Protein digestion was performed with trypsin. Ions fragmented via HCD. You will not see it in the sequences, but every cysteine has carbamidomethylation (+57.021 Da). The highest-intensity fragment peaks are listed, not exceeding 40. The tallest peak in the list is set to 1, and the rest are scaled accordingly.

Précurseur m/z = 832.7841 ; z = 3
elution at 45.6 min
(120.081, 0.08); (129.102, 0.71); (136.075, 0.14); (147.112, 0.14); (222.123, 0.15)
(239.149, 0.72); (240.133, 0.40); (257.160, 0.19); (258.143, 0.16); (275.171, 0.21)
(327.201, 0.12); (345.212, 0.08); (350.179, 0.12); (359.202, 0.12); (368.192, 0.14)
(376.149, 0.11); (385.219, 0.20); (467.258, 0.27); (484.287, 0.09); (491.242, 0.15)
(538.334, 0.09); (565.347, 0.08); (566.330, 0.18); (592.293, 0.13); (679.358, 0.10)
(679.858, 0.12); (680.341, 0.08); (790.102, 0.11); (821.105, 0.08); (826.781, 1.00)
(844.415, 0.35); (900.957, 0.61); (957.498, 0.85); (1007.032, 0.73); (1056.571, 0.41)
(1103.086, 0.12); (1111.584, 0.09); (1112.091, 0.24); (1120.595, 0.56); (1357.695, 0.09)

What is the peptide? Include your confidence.
QKQVVILSQDSFYRVLTSEQK
Confidence: secure

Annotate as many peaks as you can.
mz,ion
120.081,b2-H2O++
129.102,y1-H2O
136.075,imm Y
147.112,y1
239.149,b2-H2O
240.133,b2-NH3
257.160,b2
258.143,y2-NH3
275.171,y2
327.201,QVV internal
368.192,b3-NH3
385.219,b3
467.258,b4-NH3
484.287,b4
491.242,y4
565.347,b5-H2O
566.330,b5-NH3
592.293,y5
679.358,y11++
679.858,y11++ isotope
790.102,y20+++
826.781,p-H2O+++
844.415,y14++
900.957,y15++
957.498,y16++
1007.032,y17++
1056.571,y18++
1103.086,b19-NH3++
1111.584,b19++
1112.091,y19-NH3++
1120.595,y19++
1357.695,y11